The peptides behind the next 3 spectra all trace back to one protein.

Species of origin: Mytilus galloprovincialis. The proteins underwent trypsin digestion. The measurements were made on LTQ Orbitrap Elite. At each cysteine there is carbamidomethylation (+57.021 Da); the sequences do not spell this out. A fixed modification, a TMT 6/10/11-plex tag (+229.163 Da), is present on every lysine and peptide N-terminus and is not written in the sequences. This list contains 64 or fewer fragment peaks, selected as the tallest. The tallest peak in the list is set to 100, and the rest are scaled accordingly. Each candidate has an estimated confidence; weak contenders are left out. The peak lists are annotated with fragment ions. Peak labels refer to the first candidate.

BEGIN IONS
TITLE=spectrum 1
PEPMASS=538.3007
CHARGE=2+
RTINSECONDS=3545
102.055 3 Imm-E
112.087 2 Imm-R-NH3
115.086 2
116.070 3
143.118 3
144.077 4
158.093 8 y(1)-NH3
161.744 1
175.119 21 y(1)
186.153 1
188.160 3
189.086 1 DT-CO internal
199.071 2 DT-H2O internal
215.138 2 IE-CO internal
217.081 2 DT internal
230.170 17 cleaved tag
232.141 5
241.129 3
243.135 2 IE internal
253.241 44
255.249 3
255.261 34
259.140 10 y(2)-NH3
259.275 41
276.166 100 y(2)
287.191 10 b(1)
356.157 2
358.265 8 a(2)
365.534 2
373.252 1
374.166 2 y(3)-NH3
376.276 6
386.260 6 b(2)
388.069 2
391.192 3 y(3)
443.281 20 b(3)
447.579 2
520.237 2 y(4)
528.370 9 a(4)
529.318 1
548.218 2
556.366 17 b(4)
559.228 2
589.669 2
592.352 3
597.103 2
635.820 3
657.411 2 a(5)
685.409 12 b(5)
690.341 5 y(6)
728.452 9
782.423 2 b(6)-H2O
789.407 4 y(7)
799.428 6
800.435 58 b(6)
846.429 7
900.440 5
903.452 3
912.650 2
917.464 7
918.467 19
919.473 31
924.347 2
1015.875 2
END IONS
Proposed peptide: GVGIEDTR (confidence 99%)

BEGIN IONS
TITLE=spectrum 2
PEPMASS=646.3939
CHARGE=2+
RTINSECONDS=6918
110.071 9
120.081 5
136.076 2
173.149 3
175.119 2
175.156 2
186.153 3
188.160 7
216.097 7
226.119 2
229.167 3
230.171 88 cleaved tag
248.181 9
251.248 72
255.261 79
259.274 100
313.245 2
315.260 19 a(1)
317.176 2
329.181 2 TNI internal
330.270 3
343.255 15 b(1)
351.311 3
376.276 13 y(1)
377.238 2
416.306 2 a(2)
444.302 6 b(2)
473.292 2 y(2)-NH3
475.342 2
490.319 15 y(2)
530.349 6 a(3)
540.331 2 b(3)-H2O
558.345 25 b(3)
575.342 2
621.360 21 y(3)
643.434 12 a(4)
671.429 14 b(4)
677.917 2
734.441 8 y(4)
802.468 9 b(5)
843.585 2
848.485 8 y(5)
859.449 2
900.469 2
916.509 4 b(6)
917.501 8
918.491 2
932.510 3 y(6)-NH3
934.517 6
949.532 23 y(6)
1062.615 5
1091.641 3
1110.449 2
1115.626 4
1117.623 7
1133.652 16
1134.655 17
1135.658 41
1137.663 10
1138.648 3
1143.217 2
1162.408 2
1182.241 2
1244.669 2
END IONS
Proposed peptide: ITNIMNK (confidence 99%)

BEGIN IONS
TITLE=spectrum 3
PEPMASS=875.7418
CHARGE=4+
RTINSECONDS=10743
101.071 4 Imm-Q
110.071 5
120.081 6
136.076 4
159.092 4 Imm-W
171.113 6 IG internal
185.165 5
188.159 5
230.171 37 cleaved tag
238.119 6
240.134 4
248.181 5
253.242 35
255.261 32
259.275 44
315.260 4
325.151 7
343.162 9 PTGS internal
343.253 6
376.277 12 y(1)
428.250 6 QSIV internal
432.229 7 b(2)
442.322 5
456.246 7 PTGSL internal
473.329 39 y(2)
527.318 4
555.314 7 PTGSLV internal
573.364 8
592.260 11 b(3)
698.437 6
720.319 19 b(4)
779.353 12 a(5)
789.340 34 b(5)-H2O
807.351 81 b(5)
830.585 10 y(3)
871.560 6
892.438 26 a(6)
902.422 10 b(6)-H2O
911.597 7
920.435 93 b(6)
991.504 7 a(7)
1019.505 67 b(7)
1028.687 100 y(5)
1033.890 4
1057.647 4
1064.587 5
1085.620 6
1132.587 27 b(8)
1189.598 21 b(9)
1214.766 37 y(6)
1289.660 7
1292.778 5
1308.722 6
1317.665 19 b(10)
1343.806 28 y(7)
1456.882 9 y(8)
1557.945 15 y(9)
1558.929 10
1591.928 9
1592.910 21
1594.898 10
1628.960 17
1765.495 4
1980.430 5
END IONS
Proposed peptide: SDCQSIVIGQPTGSLVATLEWPTKPK (confidence 99%)

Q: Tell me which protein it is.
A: Dynein heavy chain, axonemal (MGAL_10B063050, A0A8B6DPS1).